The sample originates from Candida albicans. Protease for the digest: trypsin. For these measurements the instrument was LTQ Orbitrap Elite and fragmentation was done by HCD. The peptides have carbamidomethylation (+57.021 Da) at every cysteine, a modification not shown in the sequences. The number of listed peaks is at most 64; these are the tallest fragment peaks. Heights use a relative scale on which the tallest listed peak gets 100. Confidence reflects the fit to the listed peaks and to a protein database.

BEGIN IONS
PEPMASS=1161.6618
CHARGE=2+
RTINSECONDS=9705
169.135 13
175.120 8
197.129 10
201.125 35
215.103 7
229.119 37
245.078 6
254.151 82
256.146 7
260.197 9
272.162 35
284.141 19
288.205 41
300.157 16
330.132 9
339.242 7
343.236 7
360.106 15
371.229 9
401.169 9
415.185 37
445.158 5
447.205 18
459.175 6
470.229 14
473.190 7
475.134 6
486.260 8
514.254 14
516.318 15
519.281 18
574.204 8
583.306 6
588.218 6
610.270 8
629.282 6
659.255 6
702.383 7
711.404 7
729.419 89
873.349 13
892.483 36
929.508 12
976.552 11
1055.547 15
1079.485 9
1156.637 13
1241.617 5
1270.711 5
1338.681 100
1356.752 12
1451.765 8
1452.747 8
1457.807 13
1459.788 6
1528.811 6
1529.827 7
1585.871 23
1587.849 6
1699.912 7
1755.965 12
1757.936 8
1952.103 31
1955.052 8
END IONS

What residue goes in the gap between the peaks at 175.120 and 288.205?
The gap comes to 113.085. The residue that fits is leucine or isoleucine (L/I), residue mass 113.084.

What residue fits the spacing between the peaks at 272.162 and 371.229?
gap=99.067; residue=valine (V); residue mass=99.068

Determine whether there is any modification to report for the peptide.
No reportable modification.

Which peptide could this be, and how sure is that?
GTIVPVGLGATSLNINLADLDLR
Est. probability: 99%

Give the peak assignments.
y1 (175.120), b3-18 (254.151), b3 (272.162), y2 (288.205), a4 (343.236), b4 (371.229), y4 (516.318), y6 (702.383), y8 (929.508), y19^2+ (976.552), y10 (1156.637), y12 (1356.752), y13 (1457.807), y15 (1585.871), y17 (1755.965), y19 (1952.103)
Probable second peptide in the scan: DLADVDDEIPWYYPLSGDLK, charge 2, m/z 1162.56; its peaks: b2 (229.119), y2 (260.197), b3 (300.157), b4 (415.185), b5 (514.254), y5 (519.281), b6 (629.282), y7 (729.419), b8 (873.349), y8 (892.483), y9 (1055.547), y11 (1338.681), y12 (1451.765)